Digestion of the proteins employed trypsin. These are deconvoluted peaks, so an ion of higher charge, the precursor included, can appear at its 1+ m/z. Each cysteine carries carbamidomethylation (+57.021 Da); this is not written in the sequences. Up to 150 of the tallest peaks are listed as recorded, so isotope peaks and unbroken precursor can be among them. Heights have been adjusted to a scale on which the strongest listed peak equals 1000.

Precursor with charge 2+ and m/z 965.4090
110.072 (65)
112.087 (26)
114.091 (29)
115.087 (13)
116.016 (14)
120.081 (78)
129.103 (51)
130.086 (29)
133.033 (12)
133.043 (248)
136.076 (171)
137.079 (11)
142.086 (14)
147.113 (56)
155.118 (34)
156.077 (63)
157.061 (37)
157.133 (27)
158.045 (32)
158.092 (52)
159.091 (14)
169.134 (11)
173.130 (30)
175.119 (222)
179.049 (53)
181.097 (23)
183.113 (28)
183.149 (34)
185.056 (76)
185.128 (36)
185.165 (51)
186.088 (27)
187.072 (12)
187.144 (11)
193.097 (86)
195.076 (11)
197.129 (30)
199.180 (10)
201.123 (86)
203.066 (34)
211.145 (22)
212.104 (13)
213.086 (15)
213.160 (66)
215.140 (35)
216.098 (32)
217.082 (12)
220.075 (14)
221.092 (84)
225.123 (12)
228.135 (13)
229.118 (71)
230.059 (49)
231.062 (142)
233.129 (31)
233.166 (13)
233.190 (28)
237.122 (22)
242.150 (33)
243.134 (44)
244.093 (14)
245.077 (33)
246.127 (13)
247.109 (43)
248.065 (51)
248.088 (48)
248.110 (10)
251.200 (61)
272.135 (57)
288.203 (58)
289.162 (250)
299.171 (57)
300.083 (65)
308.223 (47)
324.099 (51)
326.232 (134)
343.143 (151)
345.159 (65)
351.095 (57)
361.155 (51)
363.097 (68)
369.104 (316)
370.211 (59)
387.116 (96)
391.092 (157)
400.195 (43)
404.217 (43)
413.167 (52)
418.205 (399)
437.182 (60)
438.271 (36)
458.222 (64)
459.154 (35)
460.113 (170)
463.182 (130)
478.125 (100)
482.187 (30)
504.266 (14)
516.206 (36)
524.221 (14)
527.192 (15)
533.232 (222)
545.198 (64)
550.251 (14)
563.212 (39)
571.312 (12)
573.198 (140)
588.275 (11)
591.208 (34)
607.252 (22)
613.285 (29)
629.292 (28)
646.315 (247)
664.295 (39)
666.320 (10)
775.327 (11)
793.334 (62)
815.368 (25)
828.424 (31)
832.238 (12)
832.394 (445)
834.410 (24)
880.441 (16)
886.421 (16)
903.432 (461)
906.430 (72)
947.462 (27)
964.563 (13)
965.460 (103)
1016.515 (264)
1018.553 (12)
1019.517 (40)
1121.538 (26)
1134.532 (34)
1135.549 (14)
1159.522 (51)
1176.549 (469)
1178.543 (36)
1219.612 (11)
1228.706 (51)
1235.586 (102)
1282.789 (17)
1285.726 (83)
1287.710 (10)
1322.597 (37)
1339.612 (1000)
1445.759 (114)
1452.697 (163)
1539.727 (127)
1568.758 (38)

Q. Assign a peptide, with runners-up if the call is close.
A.
- N(deam)DCSIYCLAWLDENR (prob. 0.99)

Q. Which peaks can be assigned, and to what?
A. y10 = 1339.612, y9 = 1176.549, y7 = 903.432, y6 = 832.394, y3 = 418.205, y8 = 1016.515, y2 = 289.162, C(cam) immonium = 133.043, y5 = 646.315, y4 = 533.232, y1 = 175.119, Y immonium = 136.076, b4-H2O = 460.113, y11 = 1452.697, b3 = 391.092, int. CSI-H2O = 343.143, b2 = 231.062, b5-H2O = 573.198, y12 = 1539.727, b4 = 478.125, int. SI = 201.123, int. LD = 229.118, a3 = 363.097, int. CLA = 345.159, int. IYC = 437.182, y2-NH3 = 272.135, y1-NH3 = 158.092, int. YC = 324.099, y9-NH3 = 1159.522, int. CSI = 361.155, y3-H2O = 400.195, a5 = 563.212, y4-NH3 = 516.206, int. LA = 185.128, a2 = 203.066, b5 = 591.208, int. DE = 245.077, int. EN-CO = 216.098, int. SI-CO = 173.130, y5-NH3 = 629.292, int. SI-H2O = 183.113, int. LA-CO = 157.133, R-NH3 immonium = 112.087, y6-NH3 = 815.368, W immonium = 159.091, int. CSIY = 524.221, int. EN = 244.093, int. DE-CO = 217.082, Y immonium M+1 = 137.079